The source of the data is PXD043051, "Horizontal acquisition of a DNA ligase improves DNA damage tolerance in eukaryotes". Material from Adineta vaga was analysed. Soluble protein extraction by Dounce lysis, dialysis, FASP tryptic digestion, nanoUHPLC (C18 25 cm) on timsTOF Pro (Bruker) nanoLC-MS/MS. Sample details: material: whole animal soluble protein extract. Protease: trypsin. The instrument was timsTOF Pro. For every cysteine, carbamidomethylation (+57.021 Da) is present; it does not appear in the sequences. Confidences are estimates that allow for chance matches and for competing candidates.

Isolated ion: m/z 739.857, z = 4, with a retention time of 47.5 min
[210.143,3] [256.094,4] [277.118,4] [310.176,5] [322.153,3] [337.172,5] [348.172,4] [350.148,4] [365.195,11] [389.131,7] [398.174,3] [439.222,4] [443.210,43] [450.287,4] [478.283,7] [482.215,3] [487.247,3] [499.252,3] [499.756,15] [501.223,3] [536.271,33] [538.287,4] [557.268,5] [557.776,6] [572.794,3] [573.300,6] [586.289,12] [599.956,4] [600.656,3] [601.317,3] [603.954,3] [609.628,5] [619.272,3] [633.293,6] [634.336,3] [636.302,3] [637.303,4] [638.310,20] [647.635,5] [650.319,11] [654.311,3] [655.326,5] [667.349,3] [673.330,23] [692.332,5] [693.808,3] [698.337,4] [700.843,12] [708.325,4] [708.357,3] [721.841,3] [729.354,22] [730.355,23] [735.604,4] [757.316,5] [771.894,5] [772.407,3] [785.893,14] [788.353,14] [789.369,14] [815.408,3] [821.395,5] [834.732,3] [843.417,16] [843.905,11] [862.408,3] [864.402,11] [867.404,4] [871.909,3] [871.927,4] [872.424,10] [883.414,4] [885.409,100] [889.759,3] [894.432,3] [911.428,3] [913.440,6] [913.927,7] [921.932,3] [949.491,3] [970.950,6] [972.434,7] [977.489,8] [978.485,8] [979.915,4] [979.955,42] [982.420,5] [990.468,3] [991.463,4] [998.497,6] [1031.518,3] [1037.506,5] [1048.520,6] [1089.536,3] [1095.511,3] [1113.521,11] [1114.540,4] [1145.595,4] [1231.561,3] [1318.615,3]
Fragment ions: y2 +YK 310.18, y3 +E 439.22, y4 +P 536.27, y5 +H 673.33, y5^2+ 337.17, y6 +D 788.35, y7 +P 885.41, y7^2+ 443.21, y8 +I 998.50, y8^2+ 499.76, y9 +D 1113.52, y9^2+ 557.27, y11^2+ +GT 636.30, y12^2+ +D 693.81, y17^2+ 921.93, y18^2+ +H 990.47, y19^3+ +I 698.34, b3 +HVQ 365.20, b4 +I 478.28, b5 +C 638.31, b7 +PE 864.40, b8 +I 977.49, b9 +H 1114.54, b9^2+ 557.78, b10^2+ +G 586.29, b11^2+ +Q 650.32, b12^2+ +T 700.84, b13^2+ +G 729.35, b14^2+ +L 785.89, b15^2+ +D 843.42, b16^2+ +G 871.91, b18^2+ +TD 979.96, y5-H2O 655.33, y7-H2O 867.40, y9-H2O 1095.51, y22-NH3^2+ 1231.56, b3-NH3 348.17, b12-NH3^2+ 692.33, b17-H2O^2+ 913.44, b17-NH3^2+ 913.93, b18-H2O^2+ 970.95, a8 949.49, prec-NH3^4+ 735.60, internal PDH 350.15, internal DGTD 389.13, b8 isotope 978.49
Candidate: HVQICPEIHGQTGLDGTDIPDHPEYK
Confidence: 0.99
Chemical formula: C128H194N36O43S
Monoisotopic mass: 2955.3821 Da
Intensity explained: 69%
Bonds covered: 21 of 25
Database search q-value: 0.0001
Neutral mass: 2955.399 Da